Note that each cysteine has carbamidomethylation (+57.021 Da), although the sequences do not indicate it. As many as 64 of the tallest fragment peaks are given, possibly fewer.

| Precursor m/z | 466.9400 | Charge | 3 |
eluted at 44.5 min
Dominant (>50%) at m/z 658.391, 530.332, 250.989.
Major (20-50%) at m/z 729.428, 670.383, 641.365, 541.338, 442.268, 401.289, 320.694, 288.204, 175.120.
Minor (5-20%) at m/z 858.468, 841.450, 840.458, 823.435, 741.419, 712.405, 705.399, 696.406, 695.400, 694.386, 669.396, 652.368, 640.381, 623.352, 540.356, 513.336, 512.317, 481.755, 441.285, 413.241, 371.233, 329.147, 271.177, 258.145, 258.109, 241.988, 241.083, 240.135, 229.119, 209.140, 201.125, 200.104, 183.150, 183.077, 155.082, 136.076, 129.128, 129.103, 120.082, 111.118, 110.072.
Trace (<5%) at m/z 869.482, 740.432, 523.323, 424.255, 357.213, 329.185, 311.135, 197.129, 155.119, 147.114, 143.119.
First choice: KQ[+0.9840]IAVEAQEILR (confidence 0.99)
Mods: deamidation on Q2; Molecular formula: C61H107N17O20; Share of listed intensity explained: 71%; Species: Homo sapiens
Fragment matches:
| m/z | ion |
|---|---|
| 175.120 | y_1 |
| 200.104 | AQ internal |
| 201.125 | VE-CO internal |
| 229.119 | VE internal |
| 240.135 | b_2-H2O |
| 258.109 | QE internal |
| 258.145 | b_2 |
| 271.177 | y_2-NH3 |
| 288.204 | y_2 |
| 311.135 | EAQ-H2O internal |
| 320.694 | y_5-H2O++ |
| 329.147 | EAQ internal |
| 371.233 | b_3 |
| 401.289 | y_3 |
| 413.241 | Q[+0.9840]IAV internal |
| 424.255 | b_4-H2O |
| 442.268 | b_4 |
| 512.317 | y_4-H2O |
| 523.323 | b_5-H2O |
| 530.332 | y_4 |
| 541.338 | b_5 |
| 640.381 | y_5-H2O |
| 641.365 | y_5-NH3 |
| 652.368 | b_6-H2O |
| 658.391 | y_5 |
| 670.383 | b_6 |
| 712.405 | y_6-NH3 |
| 729.428 | y_6 |
| 741.419 | b_7 |
| 840.458 | y_7-H2O |
| 841.450 | y_7-NH3 |
| 858.468 | y_7 |
| 869.482 | b_8 |

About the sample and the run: Organism: Homo sapiens. Digest: trypsin. Fragmentation was carried out by HCD.